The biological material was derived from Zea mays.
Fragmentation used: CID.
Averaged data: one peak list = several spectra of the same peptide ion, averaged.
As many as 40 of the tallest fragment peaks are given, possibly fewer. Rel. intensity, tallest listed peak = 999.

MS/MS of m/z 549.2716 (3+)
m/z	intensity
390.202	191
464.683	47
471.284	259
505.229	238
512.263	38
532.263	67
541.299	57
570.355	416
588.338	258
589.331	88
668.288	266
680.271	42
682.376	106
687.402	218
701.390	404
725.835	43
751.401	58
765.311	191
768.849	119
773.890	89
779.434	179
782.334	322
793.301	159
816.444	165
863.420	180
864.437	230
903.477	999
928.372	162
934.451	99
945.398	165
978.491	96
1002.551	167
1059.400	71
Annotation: y3+ (390.202), y4+ (505.229), y5+ (668.288), y6+ (782.334), y7+ (945.398), b5+ (471.284), b6+ (570.355), b7+ (701.390), b8+ (864.437), b9+ (978.491), y6-NH3+ (765.311), y7-NH3+ (928.372), y7-NH3++ (464.683), y8-NH3+ (1059.400)
Best hit: KGTAIVMYNYDQSR
Posterior probability: 99%
Alternatives: -
Mods: none; Matched intensity: 49%; Bond coverage: 7 of 13